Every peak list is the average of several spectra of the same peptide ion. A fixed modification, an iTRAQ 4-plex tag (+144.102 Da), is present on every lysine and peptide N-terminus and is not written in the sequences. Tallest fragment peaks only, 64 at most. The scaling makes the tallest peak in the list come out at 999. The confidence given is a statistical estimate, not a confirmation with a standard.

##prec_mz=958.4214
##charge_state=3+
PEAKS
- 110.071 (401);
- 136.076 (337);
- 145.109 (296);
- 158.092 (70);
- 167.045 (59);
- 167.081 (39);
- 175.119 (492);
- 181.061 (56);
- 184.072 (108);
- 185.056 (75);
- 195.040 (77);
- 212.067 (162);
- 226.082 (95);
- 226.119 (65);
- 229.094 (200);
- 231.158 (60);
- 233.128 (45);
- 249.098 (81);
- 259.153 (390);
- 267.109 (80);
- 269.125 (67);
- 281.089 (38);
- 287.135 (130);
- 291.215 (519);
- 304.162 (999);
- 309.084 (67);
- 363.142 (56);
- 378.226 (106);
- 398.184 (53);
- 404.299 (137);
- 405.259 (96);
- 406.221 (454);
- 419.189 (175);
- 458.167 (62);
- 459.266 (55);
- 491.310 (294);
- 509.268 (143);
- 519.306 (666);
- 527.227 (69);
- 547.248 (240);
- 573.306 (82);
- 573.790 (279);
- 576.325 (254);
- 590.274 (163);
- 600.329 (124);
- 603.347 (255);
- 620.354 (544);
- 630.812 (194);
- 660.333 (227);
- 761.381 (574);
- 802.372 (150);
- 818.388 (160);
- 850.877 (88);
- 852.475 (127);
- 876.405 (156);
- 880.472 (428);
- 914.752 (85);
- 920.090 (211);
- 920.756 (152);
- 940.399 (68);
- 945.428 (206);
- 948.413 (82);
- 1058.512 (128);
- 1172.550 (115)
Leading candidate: NFITPYHENNNDNLS(ph)DTLQDER (0.99)
Modified residues: phosphorylation on S15
Calculated mass: 2872.2423 Da
Explained intensity: 74%
Backbone bonds with an ion: 16 of 21
Residues the ladder does not order: P5-Y6, N10-D12, N13-S15
Fragment ions: 304.16 = y(2) | 519.31 = b(3) | 761.38 = y(6) | 620.35 = b(4) | 175.12 = y(1) | 406.22 = b(2) | 880.47 = b(6) | 110.07 = immonium H | 259.15 = b(1) | 136.08 = immonium Y | 145.11 = intact tag | 491.31 = a(3) | 573.79 = b(8)^2+ | 547.25 = y(4) | 660.33 = y(5) | 945.43 = y(8)-H3PO4 | 229.09 = int(NN) | 630.81 = b(9)^2+ | 419.19 = y(3) | 876.41 = y(7) | 802.37 = b(12)^2+ | 509.27 = b(7)^2+ | 287.14 = y(2)-NH3 | 1058.51 = y(9)-H3PO4 | 852.48 = a(6) | 1172.55 = y(10)-H3PO4 | 378.23 = a(2) | 850.88 = b(13)-NH3^2+ | 948.41 = y(16)-H3PO4^2+ | 249.10 = int(HE-H2O) | 267.11 = int(HE) | 158.09 = y(1)-NH3 | 527.23 = int(PYHE) | 458.17 = int(NNND) | 231.16 = a(1) | 459.27 = int(FITP) | 398.18 = int(PYH) | 281.09 = int(LS(ph))

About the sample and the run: The sample was sourced from Plasmodium falciparum. Note that fragmentation was by HCD.